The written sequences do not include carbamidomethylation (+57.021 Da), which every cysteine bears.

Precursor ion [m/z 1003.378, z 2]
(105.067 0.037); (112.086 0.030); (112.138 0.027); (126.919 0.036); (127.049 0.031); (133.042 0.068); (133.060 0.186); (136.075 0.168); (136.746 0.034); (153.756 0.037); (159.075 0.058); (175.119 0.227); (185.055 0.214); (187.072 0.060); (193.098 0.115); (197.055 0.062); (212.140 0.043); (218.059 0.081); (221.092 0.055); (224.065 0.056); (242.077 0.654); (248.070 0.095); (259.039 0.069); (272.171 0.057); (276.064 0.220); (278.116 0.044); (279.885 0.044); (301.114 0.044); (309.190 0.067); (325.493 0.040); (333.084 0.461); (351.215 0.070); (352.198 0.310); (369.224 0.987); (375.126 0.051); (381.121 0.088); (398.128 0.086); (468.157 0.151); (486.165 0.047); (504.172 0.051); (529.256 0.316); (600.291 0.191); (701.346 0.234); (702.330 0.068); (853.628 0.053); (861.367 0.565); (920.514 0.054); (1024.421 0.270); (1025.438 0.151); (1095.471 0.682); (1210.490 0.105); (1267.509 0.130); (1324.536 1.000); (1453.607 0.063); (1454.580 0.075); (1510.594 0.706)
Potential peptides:
* DCGYGEGGDAYCTACPPR 99%
PTMs: only the fixed ones
Elemental formula: C80H116N24O31S3
Matched intensity: 75%
Measured neutral mass: 2004.741 Da
Order not fixed by the main ion series: D1-C2, G5-E6
Interpreted peaks:
m/z 175.119: y1
m/z 272.171: y2
m/z 369.224: y3
m/z 529.256: y4
m/z 600.291: y5
m/z 701.346: y6
m/z 861.367: y7
m/z 1024.421: y8
m/z 1095.471: y9
m/z 1210.490: y10
m/z 1267.509: y11
m/z 1324.536: y12
m/z 1510.594: y14
m/z 276.064: b2
m/z 333.084: b3
m/z 351.215: y3-H2O
m/z 352.198: y3-NH3
m/z 248.070: a2
m/z 159.075: internal GE-CO
m/z 187.072: internal GE
m/z 193.098: internal GY-CO
m/z 218.059: internal CG
m/z 221.092: internal GY
m/z 301.114: internal GEGG
m/z 381.121: internal CGY
m/z 112.086: Imm-R-NH3
m/z 133.042: Imm-C(cam)
m/z 136.075: Imm-Y

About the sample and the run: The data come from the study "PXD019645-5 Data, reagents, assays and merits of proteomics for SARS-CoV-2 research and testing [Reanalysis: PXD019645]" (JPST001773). Protein cleavage by trypsin. Which instrument? Orbitrap Fusion Lumos.